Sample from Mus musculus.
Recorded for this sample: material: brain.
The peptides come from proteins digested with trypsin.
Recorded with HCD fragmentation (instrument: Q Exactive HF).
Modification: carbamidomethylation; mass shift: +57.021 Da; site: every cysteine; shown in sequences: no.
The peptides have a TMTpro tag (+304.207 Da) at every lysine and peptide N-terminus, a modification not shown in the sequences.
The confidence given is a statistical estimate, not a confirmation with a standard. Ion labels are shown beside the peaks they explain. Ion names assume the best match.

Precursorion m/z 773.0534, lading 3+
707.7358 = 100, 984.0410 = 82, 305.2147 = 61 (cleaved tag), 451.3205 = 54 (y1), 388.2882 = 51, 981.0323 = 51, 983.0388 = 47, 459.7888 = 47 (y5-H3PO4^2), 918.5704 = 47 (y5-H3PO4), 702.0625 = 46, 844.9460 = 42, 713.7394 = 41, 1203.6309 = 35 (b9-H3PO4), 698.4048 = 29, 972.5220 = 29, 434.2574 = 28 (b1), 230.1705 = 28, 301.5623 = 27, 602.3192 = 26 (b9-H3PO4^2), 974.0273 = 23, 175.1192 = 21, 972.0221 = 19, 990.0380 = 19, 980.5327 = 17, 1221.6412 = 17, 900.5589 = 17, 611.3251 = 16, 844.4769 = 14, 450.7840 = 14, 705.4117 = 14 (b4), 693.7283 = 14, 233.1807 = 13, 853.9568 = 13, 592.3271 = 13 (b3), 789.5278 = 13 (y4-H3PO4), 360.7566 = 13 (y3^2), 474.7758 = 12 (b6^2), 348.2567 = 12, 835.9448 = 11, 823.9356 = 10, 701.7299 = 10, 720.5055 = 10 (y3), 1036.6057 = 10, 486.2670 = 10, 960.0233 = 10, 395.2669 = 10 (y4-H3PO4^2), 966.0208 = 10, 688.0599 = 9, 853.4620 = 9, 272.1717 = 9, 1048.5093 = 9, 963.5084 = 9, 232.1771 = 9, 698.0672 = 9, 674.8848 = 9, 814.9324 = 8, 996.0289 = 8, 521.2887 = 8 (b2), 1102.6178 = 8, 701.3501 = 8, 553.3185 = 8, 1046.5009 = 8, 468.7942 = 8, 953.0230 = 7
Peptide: ESALSRAS[Phospho]DES[Phospho]LRK - 0.75 or ESALS[Phospho]RASDES[Phospho]LRK - 0.25
Positional isomers that this scan does not fully resolve.
Protein match: Sodium-dependent phosphate transporter 2 (Slc20a2, Q80UP8) | Measured neutral mass: 2316.138 Da